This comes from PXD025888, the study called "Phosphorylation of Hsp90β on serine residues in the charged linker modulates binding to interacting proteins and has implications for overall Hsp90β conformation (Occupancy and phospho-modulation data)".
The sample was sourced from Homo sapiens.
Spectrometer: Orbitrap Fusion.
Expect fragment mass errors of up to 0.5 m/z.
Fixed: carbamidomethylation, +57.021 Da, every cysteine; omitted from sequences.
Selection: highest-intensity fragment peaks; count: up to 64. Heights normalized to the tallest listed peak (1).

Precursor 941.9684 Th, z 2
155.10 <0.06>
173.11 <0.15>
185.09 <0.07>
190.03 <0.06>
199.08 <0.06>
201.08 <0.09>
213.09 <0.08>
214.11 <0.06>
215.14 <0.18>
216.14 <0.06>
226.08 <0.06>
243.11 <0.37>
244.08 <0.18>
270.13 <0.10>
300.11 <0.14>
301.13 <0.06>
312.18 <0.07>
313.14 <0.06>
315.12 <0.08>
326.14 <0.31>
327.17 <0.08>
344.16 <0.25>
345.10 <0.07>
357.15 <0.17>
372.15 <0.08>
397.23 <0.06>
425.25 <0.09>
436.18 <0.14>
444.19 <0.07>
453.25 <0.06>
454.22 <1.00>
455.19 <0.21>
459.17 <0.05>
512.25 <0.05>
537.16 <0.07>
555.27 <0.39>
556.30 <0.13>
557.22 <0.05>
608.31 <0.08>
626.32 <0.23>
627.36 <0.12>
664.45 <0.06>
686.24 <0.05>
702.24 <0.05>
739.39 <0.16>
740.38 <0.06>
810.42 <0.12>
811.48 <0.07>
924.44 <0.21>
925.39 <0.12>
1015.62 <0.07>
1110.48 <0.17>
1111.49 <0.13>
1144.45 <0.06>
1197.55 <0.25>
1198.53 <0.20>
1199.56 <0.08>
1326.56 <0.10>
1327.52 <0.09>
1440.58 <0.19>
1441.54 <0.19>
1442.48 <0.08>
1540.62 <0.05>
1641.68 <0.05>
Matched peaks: 155.10 = y1 +K[Label:13C(6)15N(2)]; 270.13 = y2 +D; 357.15 = y3 +S; 454.22 = y4 +P; 555.27 = y5 +T; 626.32 = y6 +A; 739.39 = y7 +L; 810.42 = y8 +A; 924.44 = y9 +N; 1110.48 = y10 +W; 1197.55 = y11 +S; 1326.56 = y12 +E; 1440.58 = y13 +N; 243.11 = b2 +IE; 344.16 = b3 +T; 557.22 = b5 +VN; 686.24 = b6 +E; 1144.45 = b10; 436.18 = y4-H2O; 537.16 = y5-H2O; 608.31 = y6-H2O; 226.08 = b2-NH3; 326.14 = b3-H2O; 425.25 = b4-H2O; 215.14 = a2; 455.19 = y4 iso1; 556.30 = y5 iso1; 627.36 = y6 iso1; 740.38 = y7 iso1; 811.48 = y8 iso1; 925.39 = y9 iso1; 1111.49 = y10 iso1; 1198.53 = y11 iso1; 1327.52 = y12 iso1; 1441.54 = y13 iso1
Interpretation: IETVNESWNALATPSDK[Label:13C(6)15N(2)] (confident, 99%)
PTMs: a heavy SILAC label on K17
Precursor error: +1.2 ppm
Share of listed intensity explained: 74%
Bond coverage: 15 of 16
Protein: Cytoplasmic aconitate hydratase (ACO1, P21399)
Protein's organism: Homo sapiens
Measured neutral mass: 1881.922 Da